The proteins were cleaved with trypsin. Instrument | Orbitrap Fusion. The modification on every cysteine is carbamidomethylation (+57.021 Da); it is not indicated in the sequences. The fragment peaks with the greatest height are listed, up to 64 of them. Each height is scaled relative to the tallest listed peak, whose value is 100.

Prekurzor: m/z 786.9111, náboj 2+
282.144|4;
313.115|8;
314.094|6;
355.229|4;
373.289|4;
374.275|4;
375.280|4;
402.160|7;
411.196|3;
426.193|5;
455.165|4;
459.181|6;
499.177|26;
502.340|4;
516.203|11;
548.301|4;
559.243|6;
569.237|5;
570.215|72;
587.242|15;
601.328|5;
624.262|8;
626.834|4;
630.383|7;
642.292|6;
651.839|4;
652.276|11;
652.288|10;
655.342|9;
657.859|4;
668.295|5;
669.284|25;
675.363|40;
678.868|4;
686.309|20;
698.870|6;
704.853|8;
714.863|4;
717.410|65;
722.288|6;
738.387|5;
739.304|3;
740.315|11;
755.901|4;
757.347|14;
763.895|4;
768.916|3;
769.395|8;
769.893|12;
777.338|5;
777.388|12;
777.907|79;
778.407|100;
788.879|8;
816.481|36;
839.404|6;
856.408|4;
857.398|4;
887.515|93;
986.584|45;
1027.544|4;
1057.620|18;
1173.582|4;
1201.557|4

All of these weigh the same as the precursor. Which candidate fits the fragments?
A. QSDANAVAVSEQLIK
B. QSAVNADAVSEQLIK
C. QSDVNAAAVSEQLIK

Candidate A: QSDANAVAVSEQLIK. Tally of matched b and y ions: 12 for A, 7 for B and 7 for C.

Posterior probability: 99%
Labelled peaks: b3-H2O (313.12); b3-NH3 (314.09); b4 (402.16); b5-NH3 (499.18); b5 (516.20); a6 (559.24); b6-H2O (569.24); b6-NH3 (570.22); b6 (587.24); y5 (630.38); b7-H2O (668.30); b7-NH3 (669.28); b7 (686.31); y6 (717.41); b8-NH3 (740.32); b8 (757.35); parent-H2O++ (777.91); parent-NH3++ (778.41); y7 (816.48); b9 (856.41); y8 (887.52); y9 (986.58); y10 (1057.62)